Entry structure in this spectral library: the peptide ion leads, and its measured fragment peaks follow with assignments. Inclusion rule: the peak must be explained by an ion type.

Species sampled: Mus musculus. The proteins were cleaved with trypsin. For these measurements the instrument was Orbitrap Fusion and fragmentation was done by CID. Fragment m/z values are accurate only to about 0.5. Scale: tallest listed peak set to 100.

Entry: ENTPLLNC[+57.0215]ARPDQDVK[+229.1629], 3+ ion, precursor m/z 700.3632
pic 345.3 intensité 11 "b3"
pic 376.4 intensité 54 "y1"
pic 377.5 intensité 11 "y1 M+1"
pic 466.0 intensité 38 "y6^2"
pic 475.3 intensité 9 "y2"
pic 537.3 intensité 20 "b5-18"
pic 538.5 intensité 7 "b5-18 M+1"
pic 543.9 intensité 47 "y7^2"
pic 576.5 intensité 38 "b10-18^2"
pic 579.4 intensité 33 "y8^2"
pic 590.5 intensité 7 "y3"
pic 619.6 intensité 32 "y14^3"
pic 650.4 intensité 27 "b6-18 or y9-18^2"
pic 659.7 intensité 48 "y9^2"
pic 691.5 intensité 100 "b12^2"
pic 716.6 intensité 96 "y10^2"
pic 718.4 intensité 9 "y4"
pic 773.2 intensité 57 "y11^2"
pic 877.8 intensité 43 "y13^2"
pic 930.5 intensité 18 "y6"
pic 931.4 intensité 7 "y6 M+1"
Assignment confidence: confident, 99%

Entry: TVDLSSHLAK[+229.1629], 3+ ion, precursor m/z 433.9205
pic 173.2 intensité 11 "a2"
pic 201.3 intensité 9 "b2"
pic 316.3 intensité 2 "b3"
pic 376.4 intensité 2 "y1"
pic 393.0 intensité 2 "y5^2"
pic 447.4 intensité 2 "y2"
pic 493.1 intensité 5 "y7^2"
pic 550.6 intensité 100 "y8^2"
Assignment confidence: confident, 99%

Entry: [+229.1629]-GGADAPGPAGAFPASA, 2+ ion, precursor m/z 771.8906
pic 345.3 intensité 60 "y4"
pic 492.3 intensité 28 "y5"
pic 493.3 intensité 6 "y5 M+1"
pic 530.4 intensité 4 "b4"
pic 563.3 intensité 2 "y6"
pic 601.4 intensité 42 "b5"
pic 620.3 intensité 10 "y7"
pic 621.4 intensité 4 "y7 M+1"
pic 763.0 intensité 26 "precursor-18^2"
pic 788.4 intensité 4 "y9"
pic 789.5 intensité 2 "y9 M+1"
pic 923.4 intensité 9 "b9"
pic 942.5 intensité 35 "y11"
pic 943.6 intensité 13 "y11 M+1"
pic 980.3 intensité 3 "b10"
pic 1051.4 intensité 28 "b11"
pic 1052.5 intensité 13 "b11 M+1"
pic 1198.5 intensité 100 "b12"
pic 1199.5 intensité 58 "y14"
Assignment confidence: confident, 99%